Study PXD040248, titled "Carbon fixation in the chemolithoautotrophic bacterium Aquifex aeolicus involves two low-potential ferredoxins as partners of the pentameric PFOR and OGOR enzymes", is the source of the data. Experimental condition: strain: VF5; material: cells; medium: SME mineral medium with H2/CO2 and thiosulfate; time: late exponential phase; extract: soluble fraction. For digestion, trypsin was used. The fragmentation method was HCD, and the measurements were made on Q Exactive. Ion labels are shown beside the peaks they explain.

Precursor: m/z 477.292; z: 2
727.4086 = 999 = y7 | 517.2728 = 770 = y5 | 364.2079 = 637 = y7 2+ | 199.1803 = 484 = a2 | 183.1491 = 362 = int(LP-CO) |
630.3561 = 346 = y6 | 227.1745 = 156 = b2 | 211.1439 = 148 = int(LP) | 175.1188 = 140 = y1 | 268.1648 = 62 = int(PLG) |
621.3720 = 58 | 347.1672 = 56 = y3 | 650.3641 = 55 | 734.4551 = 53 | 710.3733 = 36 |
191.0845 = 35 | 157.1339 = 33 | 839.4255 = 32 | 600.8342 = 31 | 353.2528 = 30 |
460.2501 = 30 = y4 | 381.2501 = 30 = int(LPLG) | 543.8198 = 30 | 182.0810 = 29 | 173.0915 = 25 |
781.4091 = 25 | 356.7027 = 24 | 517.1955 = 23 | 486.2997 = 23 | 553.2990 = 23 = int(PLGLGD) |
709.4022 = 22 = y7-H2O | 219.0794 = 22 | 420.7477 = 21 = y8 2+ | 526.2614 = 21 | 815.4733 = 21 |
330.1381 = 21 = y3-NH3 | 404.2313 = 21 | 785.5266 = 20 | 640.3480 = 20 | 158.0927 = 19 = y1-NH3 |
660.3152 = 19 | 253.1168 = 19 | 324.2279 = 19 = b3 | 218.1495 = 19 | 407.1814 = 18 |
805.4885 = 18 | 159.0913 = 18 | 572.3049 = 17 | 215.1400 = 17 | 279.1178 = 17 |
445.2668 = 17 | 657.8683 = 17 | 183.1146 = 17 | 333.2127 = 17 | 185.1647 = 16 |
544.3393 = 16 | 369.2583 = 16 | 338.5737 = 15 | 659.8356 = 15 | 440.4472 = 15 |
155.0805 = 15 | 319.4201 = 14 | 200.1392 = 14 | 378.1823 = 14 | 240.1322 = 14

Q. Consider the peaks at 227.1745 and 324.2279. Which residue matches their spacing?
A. The interval measures 97.0534 and matches proline (P), residue mass 97.0528.

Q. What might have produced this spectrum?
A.
#1 ILPLGLGDR - 99%

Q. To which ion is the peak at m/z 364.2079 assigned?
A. m/z 364.2079 is assigned as y7 2+, that is, the last 7 residues (PLGLGDR), charge 2+.

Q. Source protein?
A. 3-dehydroquinate synthase homolog (aq_1922, O67751), residues 162 to 170.